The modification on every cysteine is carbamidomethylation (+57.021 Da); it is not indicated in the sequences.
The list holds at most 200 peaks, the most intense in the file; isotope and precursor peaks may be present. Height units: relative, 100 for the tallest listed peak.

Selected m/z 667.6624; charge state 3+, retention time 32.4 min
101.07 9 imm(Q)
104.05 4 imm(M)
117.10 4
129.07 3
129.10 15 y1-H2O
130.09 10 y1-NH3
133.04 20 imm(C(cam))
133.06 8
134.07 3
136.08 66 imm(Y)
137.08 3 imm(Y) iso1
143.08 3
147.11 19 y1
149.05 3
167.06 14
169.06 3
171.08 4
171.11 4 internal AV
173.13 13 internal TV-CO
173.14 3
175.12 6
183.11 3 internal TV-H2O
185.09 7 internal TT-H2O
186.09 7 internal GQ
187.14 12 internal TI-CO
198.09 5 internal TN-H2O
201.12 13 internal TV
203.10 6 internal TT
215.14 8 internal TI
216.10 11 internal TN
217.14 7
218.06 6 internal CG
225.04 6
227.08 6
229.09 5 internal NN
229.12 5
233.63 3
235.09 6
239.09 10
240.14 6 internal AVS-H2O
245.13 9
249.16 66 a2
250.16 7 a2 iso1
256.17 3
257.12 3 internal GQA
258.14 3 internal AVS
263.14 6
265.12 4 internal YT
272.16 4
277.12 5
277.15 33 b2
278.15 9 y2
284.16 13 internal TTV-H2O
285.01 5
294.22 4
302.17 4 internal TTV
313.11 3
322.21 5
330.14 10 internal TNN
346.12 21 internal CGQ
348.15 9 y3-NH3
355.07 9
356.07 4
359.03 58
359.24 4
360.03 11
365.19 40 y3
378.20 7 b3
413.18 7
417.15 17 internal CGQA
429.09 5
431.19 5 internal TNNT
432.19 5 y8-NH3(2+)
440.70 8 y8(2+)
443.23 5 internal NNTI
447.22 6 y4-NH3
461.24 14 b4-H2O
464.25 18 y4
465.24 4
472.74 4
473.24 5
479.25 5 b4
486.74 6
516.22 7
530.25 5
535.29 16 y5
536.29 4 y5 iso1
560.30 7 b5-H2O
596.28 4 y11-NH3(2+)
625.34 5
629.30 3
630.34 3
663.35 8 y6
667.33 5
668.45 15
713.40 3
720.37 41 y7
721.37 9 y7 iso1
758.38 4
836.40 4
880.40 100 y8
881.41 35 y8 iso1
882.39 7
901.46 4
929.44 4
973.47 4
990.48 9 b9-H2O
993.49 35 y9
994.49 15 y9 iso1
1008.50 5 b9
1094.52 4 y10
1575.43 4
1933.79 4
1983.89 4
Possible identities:
* IYTTVTNNTICGQAVSMK	high, 99%
Formula: C84H141N23O29S2 | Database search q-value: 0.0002 | Precursor neutral mass: 1999.965 Da | Specificity: one end was not made by the enzyme

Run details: Digestion protease: trypsin. The instrument was Q Exactive HF, and the fragmentation method was HCD.